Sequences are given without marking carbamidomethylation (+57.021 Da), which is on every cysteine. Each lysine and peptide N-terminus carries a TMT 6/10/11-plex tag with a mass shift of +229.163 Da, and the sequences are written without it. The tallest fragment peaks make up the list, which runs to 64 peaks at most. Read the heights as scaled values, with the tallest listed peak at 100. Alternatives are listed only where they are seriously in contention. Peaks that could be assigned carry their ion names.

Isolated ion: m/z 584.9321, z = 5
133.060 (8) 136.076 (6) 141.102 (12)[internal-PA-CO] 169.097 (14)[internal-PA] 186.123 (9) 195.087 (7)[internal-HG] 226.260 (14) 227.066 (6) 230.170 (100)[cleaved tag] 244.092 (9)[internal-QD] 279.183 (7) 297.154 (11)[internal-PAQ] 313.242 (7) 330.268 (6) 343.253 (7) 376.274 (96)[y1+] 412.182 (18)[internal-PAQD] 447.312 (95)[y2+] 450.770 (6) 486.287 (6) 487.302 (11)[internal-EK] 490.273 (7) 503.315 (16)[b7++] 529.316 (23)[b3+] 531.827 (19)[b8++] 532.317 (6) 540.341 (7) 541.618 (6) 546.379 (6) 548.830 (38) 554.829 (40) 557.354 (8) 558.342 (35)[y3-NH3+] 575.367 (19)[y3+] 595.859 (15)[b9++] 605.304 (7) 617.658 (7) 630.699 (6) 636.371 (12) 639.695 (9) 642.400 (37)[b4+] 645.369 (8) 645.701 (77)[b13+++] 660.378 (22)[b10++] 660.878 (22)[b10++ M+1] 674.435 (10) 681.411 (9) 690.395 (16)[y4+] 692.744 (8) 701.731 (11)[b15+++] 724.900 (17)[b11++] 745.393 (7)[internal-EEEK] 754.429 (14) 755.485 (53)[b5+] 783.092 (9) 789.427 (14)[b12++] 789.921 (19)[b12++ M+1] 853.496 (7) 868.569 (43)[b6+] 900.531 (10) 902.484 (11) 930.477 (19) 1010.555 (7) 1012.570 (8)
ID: VAELILHGQEEEKPAQDQAK
Conf.: very high
Next best: none found
Modifications: only the fixed ones
Chemical formula: C120[13C]12H217N30[15N]3O40
Monoisotopic mass: 2919.6274 Da
Error: -1.1 ppm
Measured neutral mass: 2919.624 Da
Residues whose order the peaks leave open: V1-E3, P14-A15

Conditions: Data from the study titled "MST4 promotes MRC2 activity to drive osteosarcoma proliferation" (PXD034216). Sample from Homo sapiens. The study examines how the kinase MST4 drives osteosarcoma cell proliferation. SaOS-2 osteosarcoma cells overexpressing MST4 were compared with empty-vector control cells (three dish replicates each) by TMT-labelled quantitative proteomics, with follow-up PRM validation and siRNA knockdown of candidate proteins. Sample conditions: strain: SaOS-2; material: osteosarcoma cells; tmt mix: MST4 overexpression and empty vector control, three replicates each. Digestion was done with trypsin. How were the spectra acquired? On Orbitrap Fusion, using HCD.